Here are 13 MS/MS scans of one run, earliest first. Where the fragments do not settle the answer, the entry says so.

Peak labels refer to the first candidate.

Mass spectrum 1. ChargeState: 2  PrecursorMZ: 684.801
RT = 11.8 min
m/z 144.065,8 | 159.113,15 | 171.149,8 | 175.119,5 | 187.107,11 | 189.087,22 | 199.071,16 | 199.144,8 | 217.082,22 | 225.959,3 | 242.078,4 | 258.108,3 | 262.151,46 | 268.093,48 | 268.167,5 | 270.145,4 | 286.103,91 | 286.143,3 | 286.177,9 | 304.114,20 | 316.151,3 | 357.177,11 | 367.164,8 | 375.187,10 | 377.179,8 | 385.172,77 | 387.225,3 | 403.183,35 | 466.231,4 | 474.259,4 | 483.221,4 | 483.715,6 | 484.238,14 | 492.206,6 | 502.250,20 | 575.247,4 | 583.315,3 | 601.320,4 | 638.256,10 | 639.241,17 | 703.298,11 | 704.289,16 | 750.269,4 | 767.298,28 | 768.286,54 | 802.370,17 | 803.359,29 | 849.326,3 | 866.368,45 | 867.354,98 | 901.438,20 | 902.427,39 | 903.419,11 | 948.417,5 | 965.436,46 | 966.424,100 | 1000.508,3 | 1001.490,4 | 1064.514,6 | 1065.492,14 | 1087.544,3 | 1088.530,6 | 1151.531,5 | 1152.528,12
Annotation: 175.119 y1 +R, 262.151 y2 +S, 377.179 y3 +N[+0.9840], 492.206 y4 +D, 639.241 y5 +M[+15.9949], 768.286 y6 +E, 867.354 y7 +V, 966.424 y8 +V, 483.715 y8^2+, 1065.492 y9 +V, 1152.528 y10 +S, 217.082 b2 +DT, 304.114 b3 +S, 403.183 b4 +V, 502.250 b5 +V, 601.320 b6 +V, 575.247 y5-64, 704.289 y6-64, 750.269 y6-18, 803.359 y7-64, 902.427 y8-64, 948.417 y8-18, 1001.490 y9-64, 1088.530 y10-64, 199.071 b2-18, 286.103 b3-18, 385.172 b4-18, 484.238 b5-18, 583.315 b6-18, 189.087 a2, 375.187 a4, 474.259 a5, 159.113 SV-28 internal, 171.149 VV-28 internal, 187.107 SV internal, 199.144 VV internal, 268.167 SVV-18 internal, 286.177 SVV internal, 387.225 TSVV internal
Call: DTSVVVEM[+15.9949]DN[+0.9840]SR
ID confidence: very high
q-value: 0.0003
Residues the ladder does not order: D1-T2

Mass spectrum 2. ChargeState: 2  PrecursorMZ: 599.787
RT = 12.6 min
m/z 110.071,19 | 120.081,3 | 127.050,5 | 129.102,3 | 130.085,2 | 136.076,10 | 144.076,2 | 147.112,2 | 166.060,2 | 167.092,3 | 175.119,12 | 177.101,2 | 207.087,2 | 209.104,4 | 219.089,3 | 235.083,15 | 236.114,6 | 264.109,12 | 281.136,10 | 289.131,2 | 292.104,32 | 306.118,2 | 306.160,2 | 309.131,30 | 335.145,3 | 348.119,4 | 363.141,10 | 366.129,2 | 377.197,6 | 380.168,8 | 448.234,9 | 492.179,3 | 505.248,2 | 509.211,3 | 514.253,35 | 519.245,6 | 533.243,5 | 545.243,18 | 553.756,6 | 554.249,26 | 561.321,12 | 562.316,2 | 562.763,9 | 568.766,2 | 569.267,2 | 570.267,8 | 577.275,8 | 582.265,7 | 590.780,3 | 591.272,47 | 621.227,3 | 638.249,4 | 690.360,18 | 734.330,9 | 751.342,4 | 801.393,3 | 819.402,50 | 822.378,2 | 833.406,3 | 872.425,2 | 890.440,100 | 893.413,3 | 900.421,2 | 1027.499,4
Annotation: 175.119 y1 +R, 306.160 y2 +M, 377.197 y3 +A, 448.234 y4 +A, 561.321 y5 +L, 690.360 y6 +E, 819.402 y7 +E, 890.440 y8 +A, 1027.499 y9 +H, 514.253 y9^2+, 309.131 b2 +[+57.0215]-NH, 380.168 b3 +A, 509.211 b4 +E, 638.249 b5 +E, 751.342 b6 +L, 822.378 b7 +A, 893.413 b8 +A, 289.131 y2-17, 801.393 y7-18, 872.425 y8-18, 505.248 y9-18^2+, 292.104 b2-17, 363.141 b3-17, 492.179 b4-17, 621.227 b5-17, 144.076 a1, 281.136 a2, 590.780 p-18^2+, 591.272 p-17^2+, 209.104 HA internal, 110.071 imm. H
Call: [+57.0215]-NHAEELAAMR
ID confidence: moderate

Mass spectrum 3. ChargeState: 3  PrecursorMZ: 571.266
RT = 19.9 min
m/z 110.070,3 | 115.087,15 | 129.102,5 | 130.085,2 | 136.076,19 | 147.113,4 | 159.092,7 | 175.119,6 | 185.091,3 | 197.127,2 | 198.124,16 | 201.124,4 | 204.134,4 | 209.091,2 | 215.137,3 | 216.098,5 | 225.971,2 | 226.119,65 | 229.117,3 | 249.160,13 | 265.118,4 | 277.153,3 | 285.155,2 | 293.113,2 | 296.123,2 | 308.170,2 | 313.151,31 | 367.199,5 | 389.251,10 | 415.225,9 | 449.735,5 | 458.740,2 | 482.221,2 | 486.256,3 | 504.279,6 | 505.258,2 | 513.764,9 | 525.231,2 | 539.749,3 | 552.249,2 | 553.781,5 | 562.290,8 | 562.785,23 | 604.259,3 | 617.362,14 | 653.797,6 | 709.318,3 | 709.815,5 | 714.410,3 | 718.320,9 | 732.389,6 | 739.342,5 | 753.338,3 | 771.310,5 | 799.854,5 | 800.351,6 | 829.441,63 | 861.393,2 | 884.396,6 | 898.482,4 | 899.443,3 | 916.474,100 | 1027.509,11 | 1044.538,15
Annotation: 147.113 y1 +K, 204.134 y2 +G, 367.199 y3 +Y, 482.221 y4 +D, 771.310 y7 +SSD, 884.396 y8 +L, 539.749 y10^2+ +GH, 604.259 y11^2+ +E, 653.797 y12^2+ +V, 718.320 y13^2+ +E, 799.854 y14^2+ +Y, 277.153 b2 +LY, 505.258 b4 +EV, 129.102 y1-18, 130.085 y1-17, 709.318 y13-18^2+, 709.815 y13-17^2+, 249.160 a2, 110.070 imm. H, 136.076 imm. Y, 800.351 y14^2+ isotope
Call: LYEVEGHLSSDDYGK
ID confidence: very high
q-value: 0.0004
Residues the ladder does not order: G6-H7, S9-D11

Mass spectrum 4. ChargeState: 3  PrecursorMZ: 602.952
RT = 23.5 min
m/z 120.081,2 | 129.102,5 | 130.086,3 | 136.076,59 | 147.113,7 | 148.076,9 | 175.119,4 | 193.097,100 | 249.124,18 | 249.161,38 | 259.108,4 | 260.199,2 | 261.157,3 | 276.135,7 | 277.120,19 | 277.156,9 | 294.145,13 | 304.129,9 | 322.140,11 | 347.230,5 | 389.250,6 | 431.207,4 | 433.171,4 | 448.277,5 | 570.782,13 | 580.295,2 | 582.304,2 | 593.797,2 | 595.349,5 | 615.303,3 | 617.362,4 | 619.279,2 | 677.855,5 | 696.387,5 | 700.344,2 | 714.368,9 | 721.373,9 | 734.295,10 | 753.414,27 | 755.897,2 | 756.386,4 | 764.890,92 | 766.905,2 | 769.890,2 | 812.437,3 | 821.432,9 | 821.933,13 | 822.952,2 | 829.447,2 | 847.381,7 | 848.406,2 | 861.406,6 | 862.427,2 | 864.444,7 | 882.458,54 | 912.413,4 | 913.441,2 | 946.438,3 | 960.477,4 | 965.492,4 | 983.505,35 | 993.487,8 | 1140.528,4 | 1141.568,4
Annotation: 147.113 y1 +K, 261.157 y2 +N, 619.279 y5 +DQN[+0.9840], 734.295 y6 +D, 847.381 y7 +L, 946.438 y8 +V, 615.303 b5, 714.368 b6 +V, 861.406 b7 +M[+15.9949], 431.207 b7^2+, 960.477 b8 +V, 129.102 y1-18, 130.086 y1-17
Call: KIEDEVM[+15.9949]VLDDQN[+0.9840]NK
ID confidence: low
Other possibilities: KIEDEVM[+15.9949]VLDDQNN[+0.9840]K, very low; KIEDEVM[+15.9949]VLDDQ[+0.9840]NNK, very low

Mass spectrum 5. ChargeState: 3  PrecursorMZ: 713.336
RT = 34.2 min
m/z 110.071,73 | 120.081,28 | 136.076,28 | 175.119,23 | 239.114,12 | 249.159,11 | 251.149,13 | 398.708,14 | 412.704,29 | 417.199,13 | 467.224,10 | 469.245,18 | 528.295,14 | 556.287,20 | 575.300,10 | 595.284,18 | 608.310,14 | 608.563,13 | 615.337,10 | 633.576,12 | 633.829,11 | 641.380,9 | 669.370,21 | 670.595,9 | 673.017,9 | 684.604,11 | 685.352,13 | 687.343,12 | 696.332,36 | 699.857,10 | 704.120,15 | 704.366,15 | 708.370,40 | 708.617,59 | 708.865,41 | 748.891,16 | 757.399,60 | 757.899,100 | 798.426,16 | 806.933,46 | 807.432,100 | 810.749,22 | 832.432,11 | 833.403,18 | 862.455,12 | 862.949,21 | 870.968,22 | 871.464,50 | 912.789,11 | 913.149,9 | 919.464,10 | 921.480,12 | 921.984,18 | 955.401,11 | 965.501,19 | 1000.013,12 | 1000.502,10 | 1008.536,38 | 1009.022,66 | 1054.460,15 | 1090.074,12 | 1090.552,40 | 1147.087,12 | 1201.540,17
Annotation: 175.119 y1 +R, 955.401 y7, 1054.460 y8 +V, 1201.540 y9 +F, 687.343 b6, 412.704 b7^2+ +H, 469.245 b8^2+ +L, 919.464 b8-18, 110.071 imm. H, 120.081 imm. F, 136.076 imm. Y
Call: RSDLQSHLFVDC[+57.0215]NDIYR
ID confidence: low

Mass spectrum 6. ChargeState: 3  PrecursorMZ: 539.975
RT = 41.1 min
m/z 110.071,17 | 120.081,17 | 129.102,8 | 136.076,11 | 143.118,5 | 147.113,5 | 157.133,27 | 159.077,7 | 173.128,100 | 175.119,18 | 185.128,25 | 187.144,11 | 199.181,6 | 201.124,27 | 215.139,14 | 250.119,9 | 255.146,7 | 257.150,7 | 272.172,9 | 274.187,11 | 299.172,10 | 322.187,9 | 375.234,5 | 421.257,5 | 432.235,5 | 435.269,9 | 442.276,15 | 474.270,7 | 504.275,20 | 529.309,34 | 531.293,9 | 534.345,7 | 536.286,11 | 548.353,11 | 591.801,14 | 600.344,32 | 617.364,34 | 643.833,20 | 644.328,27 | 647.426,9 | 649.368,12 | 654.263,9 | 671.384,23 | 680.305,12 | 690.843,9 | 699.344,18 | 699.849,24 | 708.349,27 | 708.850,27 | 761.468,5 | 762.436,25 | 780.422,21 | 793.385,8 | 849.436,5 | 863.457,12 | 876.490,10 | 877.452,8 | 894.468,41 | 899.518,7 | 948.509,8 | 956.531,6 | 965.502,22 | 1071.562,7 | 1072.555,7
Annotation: 175.119 y1 +R, 272.172 y2 +P, 442.276 y4 +GL, 529.309 y5 +S, 600.344 y6 +A, 671.384 y7 +A, 185.128 b2 +AL, 322.187 b3 +H, 435.269 b4 +I, 548.353 b5 +L, 647.426 b6 +V, 761.468 b7 +N, 876.490 b8 +N[+0.9840], 474.270 b9^2+ +A, 255.146 y2-17, 157.133 a2, 110.071 imm. H
Call: ALHILVNN[+0.9840]AAASGLPR
ID confidence: low
Other possibilities: ALHILVN[+0.9840]NAAASGLPR, very low

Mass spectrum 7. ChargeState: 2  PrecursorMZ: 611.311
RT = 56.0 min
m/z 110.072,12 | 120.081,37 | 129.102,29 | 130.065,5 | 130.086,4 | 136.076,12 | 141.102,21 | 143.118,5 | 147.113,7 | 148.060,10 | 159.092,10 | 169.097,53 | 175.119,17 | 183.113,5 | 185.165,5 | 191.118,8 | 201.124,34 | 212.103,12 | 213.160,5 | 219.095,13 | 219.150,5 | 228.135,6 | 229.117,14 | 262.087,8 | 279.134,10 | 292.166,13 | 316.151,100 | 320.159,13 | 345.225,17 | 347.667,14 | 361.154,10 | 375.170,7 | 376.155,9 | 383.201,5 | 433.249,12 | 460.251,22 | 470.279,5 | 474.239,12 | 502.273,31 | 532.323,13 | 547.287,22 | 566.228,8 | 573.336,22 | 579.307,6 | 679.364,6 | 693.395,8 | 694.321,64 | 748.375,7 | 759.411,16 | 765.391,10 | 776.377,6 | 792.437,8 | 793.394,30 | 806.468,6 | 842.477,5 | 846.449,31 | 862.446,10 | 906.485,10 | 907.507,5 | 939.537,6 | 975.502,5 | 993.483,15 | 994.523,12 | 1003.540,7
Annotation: 148.060 y1 +E, 219.095 y2 +A, 316.151 y3 +P, 320.159 b2 +[+57.0215]-VY, 433.249 b3 +L, 547.287 b4 +N, 694.321 b5 +M[+15.9949], 793.394 b6 +V, 906.485 b7 +L, 1003.540 b8 +P, 776.377 b6-17, 842.477 b7-64, 129.102 a1, 292.166 a2, 765.391 a6, 361.154 NM[+15.9949]V internal, 375.170 LNM[+15.9949] internal, 474.239 LNM[+15.9949]V internal, 136.076 imm. Y
Call: [+57.0215]-VYLNM[+15.9949]VLPAE
ID confidence: moderate

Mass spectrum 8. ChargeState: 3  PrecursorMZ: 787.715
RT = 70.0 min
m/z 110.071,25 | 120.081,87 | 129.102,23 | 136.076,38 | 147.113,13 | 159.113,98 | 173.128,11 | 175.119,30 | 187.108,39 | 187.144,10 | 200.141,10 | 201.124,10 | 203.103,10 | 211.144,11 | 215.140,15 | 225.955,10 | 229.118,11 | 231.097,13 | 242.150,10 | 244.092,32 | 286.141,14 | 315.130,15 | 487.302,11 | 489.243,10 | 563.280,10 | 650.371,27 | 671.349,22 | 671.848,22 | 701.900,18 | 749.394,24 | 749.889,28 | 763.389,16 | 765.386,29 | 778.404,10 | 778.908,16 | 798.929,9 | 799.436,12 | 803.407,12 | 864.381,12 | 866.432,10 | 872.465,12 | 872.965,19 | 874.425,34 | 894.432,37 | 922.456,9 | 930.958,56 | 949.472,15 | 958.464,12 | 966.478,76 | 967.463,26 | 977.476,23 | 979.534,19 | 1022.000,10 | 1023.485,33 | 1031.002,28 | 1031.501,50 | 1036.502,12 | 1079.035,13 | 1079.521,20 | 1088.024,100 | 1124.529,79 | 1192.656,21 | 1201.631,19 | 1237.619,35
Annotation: no ion series assigned
Call: no confident match

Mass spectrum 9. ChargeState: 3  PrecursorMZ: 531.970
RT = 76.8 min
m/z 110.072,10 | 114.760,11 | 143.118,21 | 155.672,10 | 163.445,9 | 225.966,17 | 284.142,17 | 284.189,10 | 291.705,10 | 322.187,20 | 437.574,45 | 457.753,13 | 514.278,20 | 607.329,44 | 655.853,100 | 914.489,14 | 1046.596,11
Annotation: 322.187 y2 +FR, 914.489 y7, 457.753 y7^2+, 514.278 y8^2+ +L, 607.329 y9^2+ +W, 655.853 y10^2+ +P, 437.574 y10^3+, 143.118 a2, 110.072 imm. H
Call: GLIPWLGH[+57.0215]VLEFR
ID confidence: very low
Other possibilities: GLIPWLGHVLE[+57.0215]FR, very low

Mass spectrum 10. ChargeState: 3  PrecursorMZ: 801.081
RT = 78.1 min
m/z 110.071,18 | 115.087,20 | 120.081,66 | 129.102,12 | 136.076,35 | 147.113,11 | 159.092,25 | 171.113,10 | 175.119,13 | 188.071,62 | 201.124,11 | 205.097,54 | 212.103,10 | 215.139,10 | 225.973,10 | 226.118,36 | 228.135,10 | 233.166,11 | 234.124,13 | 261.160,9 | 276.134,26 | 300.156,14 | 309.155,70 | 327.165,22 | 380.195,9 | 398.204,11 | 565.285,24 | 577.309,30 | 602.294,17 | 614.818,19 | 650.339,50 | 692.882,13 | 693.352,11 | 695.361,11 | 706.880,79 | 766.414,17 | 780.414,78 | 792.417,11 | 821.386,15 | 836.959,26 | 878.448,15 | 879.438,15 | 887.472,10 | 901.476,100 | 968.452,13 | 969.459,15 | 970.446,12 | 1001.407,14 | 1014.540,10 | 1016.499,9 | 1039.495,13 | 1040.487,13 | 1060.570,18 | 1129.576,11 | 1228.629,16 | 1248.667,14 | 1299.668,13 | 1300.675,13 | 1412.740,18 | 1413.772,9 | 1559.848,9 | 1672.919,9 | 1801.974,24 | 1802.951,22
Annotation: 175.119 y1 +R, 577.309 y5, 821.386 y7 +ED, 968.452 y8 +F, 1039.495 y9 +A, 171.113 b2 +LG, 1413.772 b15-18, 120.081 imm. F, 969.459 y8 isotope
Call: LGASPQPDLLSPALAFEDPSAFR isolated at M+2
ID confidence: moderate

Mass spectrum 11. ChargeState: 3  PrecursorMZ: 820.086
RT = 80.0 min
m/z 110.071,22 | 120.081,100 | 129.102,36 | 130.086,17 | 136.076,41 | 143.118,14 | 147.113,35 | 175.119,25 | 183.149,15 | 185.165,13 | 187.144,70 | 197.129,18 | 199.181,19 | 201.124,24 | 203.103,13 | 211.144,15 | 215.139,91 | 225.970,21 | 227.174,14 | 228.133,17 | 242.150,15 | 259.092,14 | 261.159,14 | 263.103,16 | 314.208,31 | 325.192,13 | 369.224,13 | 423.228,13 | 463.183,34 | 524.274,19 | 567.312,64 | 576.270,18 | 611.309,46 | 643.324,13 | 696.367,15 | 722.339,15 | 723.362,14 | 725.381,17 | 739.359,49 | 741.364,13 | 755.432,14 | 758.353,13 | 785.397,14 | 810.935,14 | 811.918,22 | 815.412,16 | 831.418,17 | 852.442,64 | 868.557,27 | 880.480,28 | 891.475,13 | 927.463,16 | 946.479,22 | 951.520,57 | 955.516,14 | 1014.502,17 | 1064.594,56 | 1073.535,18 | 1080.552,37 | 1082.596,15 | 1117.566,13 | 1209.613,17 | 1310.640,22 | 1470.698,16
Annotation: 147.113 y1 +K, 423.228 y3 +FE, 524.274 y4 +T, 611.309 y5 +S, 739.359 y6 +Q, 852.442 y7 +L, 951.520 y8 +V, 1080.552 y9 +E, 1209.613 y10 +E, 1310.640 y11 +T, 215.139 b2 +TL, 314.208 b3 +V, 755.432 b7, 129.102 y1-18, 130.086 y1-17, 722.339 y6-17, 197.129 b2-18, 187.144 a2, 201.124 LS internal, 228.133 NL internal, 242.150 LQ internal, 259.092 EE internal, 120.081 imm. F
Call: TLVVN[+0.9840]NLSFSATEEVLQSTFEK isolated at M+1
ID confidence: low
Other possibilities: TLVVNN[+0.9840]LSFSATEEVLQSTFEK isolated at M+1, very low

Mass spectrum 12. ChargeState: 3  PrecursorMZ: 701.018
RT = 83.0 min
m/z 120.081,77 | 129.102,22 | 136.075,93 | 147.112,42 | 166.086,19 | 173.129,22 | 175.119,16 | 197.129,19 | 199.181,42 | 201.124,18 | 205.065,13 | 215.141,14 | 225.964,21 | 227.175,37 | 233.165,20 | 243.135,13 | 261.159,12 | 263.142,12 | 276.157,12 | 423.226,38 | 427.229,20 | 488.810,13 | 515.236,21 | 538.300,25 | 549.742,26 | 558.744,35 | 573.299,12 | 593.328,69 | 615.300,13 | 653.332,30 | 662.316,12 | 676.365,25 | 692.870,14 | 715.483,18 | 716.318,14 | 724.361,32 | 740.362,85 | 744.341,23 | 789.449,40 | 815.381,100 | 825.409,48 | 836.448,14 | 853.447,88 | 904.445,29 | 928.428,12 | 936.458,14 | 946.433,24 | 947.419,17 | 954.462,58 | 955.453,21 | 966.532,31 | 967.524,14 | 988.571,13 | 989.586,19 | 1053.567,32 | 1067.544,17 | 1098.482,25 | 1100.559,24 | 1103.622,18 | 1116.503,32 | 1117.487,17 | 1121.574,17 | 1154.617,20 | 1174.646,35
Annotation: 147.112 y1 +K, 276.157 y2 +E, 423.226 y3 +F, 593.328 y5 +GL, 740.362 y6 +M[+15.9949], 853.447 y7 +L, 427.229 y7^2+, 966.532 y8 +L, 1053.567 y9 +S, 1154.617 y10 +T, 197.129 b2 +VP, 615.300 b6, 744.341 b7 +E, 815.381 b8 +A, 946.433 b9 +M, 129.102 y1-18, 676.365 y6-64, 789.449 y7-64, 1116.503 b11-18, 120.081 imm. F
Call: VPSTETEAMTSLLM[+15.9949]GLFEK isolated at M+1
ID confidence: very high
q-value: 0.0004
Protein match: Rab GDP dissociation inhibitor (LOC118300425, A0A8D3C1X4)
Residues the ladder does not order: V1-P2, S3-T6, G15-L16

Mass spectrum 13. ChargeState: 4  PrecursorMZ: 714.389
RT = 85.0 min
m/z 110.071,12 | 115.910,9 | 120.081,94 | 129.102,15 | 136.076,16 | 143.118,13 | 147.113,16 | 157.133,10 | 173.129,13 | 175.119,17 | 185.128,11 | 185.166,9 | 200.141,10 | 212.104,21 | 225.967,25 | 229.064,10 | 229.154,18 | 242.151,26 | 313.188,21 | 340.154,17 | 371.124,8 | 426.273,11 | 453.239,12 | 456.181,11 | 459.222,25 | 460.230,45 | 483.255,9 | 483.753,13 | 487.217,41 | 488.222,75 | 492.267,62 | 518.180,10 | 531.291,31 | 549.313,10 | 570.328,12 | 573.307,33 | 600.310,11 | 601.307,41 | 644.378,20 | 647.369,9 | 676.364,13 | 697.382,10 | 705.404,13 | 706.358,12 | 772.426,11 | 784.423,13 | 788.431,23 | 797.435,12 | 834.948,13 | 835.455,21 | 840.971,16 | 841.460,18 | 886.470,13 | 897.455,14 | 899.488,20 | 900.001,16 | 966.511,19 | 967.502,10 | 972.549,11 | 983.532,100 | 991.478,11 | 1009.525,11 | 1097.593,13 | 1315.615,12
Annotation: 175.119 y1 +R, 531.291 y4 +ENI, 644.378 y5 +L, 772.426 y6 +Q, 886.470 y7 +N, 983.532 y8 +P, 492.267 y8^2+, 242.151 b3 +AAV, 570.328 b6 +NTL, 966.511 y8-17, 483.255 y8-18^2+, 483.753 y8-17^2+, 1315.615 b13-17, 313.188 IQA internal, 426.273 IQAL internal, 120.081 imm. F
Call: AAVNTLFNGTDEVIQALLPNQLENIR isolated at M+1
ID confidence: moderate
Other possibilities: AAVNTLFN[+0.9840]GTDEVIQALLPNQLENIR, very low

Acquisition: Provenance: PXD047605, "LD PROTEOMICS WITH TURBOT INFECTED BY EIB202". Sample organism: Scophthalmus maximus. The sample: material: liver lipid droplets; time: 48 hours post-injection; treatment: PBS injection (control). Protease used: trypsin. Fragmentation was carried out by HCD, with Q Exactive HF as the instrument.